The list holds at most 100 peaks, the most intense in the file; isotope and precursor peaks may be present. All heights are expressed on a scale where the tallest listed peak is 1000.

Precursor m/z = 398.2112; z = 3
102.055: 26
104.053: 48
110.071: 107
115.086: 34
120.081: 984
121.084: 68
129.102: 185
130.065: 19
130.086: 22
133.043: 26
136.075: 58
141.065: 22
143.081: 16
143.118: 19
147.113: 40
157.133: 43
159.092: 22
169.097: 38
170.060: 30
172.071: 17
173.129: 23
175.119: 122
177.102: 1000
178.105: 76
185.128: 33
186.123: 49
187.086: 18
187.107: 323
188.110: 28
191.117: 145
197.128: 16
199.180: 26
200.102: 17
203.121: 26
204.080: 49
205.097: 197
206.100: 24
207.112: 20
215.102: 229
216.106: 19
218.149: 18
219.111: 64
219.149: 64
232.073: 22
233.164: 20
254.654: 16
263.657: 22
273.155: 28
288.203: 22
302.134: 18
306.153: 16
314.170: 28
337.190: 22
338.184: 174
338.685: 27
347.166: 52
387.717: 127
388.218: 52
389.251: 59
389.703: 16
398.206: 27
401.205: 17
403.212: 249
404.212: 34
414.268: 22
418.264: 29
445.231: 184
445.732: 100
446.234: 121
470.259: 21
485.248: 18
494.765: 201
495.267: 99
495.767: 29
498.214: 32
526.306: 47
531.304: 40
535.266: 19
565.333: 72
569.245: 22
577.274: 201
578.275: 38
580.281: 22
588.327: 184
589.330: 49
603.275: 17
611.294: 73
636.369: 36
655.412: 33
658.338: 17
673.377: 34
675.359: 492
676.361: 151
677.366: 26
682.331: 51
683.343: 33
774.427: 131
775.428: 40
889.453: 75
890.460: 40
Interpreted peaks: y1 175.119; y3 403.212; y4 531.304; y5 588.327; y6 675.359; y6^2 338.184; y7 774.427; y7^2 387.717; y8 889.453; y8^2 445.231; y9^2 494.765; b2 205.097; y6-NH3 658.338; b2-H2O 187.086; a2 177.102; prec^3 398.206; int. VS-H2O 169.097; int. GK 186.123; int. VS 187.107; int. VD 215.102; int. SGK 273.155; int. DVS 302.134; int. VDV 314.170; imm(M) 104.053; imm(F) 120.081; imm(F) 13C 121.084; a2 13C 178.105; int. VS 13C 188.110; b2 13C 206.100; int. VD 13C 216.106; y6^2 13C 338.685; y7^2 13C 388.218; y3 13C 404.212; y8^2 13C 445.732; y9^2 13C 495.267; y9^2 13C2 495.767; y5 13C 589.330; y6 13C 676.361; y6 13C2 677.366; y7 13C 775.428; y8 13C 890.460
Call: GFVDVSGKPMR [very high, 99%]
Mods: none
Chemical formula: C52H85N15O15S
Theoretical neutral mass: 1191.6070 Da
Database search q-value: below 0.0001
Stretches of unproven order: G1-F2, P9-M10

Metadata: The protein sample was treated with trypsin for digestion. Mass spectrometer: Orbitrap Exploris 480. Fragmentation method: HCD.